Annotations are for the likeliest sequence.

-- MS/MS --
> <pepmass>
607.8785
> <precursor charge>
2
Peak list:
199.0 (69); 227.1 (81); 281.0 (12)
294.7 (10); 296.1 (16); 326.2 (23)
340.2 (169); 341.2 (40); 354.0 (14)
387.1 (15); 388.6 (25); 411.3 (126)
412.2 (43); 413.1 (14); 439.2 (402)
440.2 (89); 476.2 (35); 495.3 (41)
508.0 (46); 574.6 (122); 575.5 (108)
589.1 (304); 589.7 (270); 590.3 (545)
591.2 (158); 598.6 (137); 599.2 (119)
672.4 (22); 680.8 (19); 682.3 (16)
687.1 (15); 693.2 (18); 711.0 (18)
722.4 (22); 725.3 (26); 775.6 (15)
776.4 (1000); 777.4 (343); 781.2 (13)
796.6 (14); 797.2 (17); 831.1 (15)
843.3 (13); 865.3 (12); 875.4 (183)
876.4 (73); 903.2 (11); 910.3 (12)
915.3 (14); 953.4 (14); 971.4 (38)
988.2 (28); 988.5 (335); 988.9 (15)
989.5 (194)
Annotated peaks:
776.4 y7
439.2 b4
777.4 y7 isotope
988.5 y9
875.4 y8
340.2 b3
598.6 prec-H2O++
411.3 a4
440.2 b4 isotope
227.1 b2
876.4 y8 isotope
199.0 a2
495.3 y9++
388.6 y7++
Best match: LILVPFLNGTK (0.70) / something unlisted (0.30)

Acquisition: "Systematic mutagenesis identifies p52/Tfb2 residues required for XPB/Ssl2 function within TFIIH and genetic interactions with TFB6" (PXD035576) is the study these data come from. Material from Saccharomyces cerevisiae was analysed. Experimental condition: material: Rad3-protein A immunoprecipitate (TFIIH) from whole-cell extract; medium: CSM minus leucine; extract: IgG pull-down, TEV elution, trypsin digest. The digesting enzyme was trypsin. The instrument used was Orbitrap Eclipse. The fragment scans are low resolution (about ±0.5 m/z).